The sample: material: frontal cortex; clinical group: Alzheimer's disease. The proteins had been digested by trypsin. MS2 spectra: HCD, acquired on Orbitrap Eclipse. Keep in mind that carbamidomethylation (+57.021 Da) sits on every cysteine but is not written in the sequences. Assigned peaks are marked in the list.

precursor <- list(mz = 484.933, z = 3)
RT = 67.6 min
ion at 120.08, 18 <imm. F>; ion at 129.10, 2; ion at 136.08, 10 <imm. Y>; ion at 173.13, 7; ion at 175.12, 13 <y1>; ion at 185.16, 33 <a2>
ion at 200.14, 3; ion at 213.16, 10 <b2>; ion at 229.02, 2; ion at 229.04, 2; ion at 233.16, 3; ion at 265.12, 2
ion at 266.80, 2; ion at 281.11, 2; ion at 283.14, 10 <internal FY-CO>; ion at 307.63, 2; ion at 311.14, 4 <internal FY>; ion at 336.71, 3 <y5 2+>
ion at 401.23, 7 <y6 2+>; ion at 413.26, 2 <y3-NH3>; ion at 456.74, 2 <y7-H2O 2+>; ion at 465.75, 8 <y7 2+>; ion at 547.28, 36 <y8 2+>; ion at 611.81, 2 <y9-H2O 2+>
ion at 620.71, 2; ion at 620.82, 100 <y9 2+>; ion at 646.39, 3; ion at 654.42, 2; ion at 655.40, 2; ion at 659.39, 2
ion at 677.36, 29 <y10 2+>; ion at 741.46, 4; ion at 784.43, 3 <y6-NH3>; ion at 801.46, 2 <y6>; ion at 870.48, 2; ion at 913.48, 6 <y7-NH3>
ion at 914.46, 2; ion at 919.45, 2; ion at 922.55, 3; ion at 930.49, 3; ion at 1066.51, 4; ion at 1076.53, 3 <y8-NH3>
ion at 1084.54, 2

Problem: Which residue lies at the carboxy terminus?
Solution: Arginine [R].

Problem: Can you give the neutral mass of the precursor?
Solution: 1451.777 Da [(m/z − 1.00728) × 3].

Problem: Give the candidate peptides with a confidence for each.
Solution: VLFYEEELVRR
Posterior probability: 0.99